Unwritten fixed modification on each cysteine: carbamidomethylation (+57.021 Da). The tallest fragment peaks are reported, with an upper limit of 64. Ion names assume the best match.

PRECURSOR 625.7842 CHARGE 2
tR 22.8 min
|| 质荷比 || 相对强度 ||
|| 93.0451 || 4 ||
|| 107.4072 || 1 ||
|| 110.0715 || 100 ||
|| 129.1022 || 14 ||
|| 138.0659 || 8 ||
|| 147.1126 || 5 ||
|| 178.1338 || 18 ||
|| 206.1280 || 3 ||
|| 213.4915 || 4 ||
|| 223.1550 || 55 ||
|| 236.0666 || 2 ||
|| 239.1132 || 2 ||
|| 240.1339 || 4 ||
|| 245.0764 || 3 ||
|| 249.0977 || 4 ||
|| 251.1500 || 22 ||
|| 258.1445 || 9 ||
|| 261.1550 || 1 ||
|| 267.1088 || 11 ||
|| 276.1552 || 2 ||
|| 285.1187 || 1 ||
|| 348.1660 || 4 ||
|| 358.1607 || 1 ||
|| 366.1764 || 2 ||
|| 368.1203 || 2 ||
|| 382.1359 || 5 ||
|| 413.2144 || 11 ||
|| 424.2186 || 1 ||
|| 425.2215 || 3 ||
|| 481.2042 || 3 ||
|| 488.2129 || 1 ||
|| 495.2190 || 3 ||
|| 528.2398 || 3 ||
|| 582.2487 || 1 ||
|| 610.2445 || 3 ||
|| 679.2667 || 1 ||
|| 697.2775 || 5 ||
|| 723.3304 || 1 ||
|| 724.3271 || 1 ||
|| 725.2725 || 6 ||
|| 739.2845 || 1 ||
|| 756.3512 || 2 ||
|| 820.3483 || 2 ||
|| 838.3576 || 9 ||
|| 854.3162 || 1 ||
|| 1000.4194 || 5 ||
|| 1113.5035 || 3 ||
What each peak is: 110.0715: imm. H, 129.1022: y1-H2O, 147.1126: y1, 223.1550: a2, 239.1132: int HE-CO, 245.0764: int DE, 249.0977: int HE-H2O, 251.1500: b2, 258.1445: y2-H2O, 267.1088: int HE, 276.1552: y2, 348.1660: b3-H2O, 358.1607: int IDE, 366.1764: b3, 368.1203: int DDH, 382.1359: int DHE, 413.2144: y3, 481.2042: int LDDH, 488.2129: b8²⁺, 495.2190: b4, 528.2398: y4, 723.3304: b6, 756.3512: y6, 820.3483: b7-H2O, 838.3576: b7, 1000.4194: y8, 1113.5035: y9
Assignment: HIDELDDHEK
Estimated confidence: confident
PTMs: none
Molecular formula: C52H79N15O21
Mass error: -2.9 ppm
Bond coverage: 8 of 9
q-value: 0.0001
Observed mass: 1249.554 Da
Residues whose order the peaks leave open: L5-D6

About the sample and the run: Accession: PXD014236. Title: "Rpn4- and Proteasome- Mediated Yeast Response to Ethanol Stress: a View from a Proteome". Origin (species): Saccharomyces cerevisiae. Sample conditions: medium: YPD. Enzyme: trypsin. Spectra from Q Exactive HF.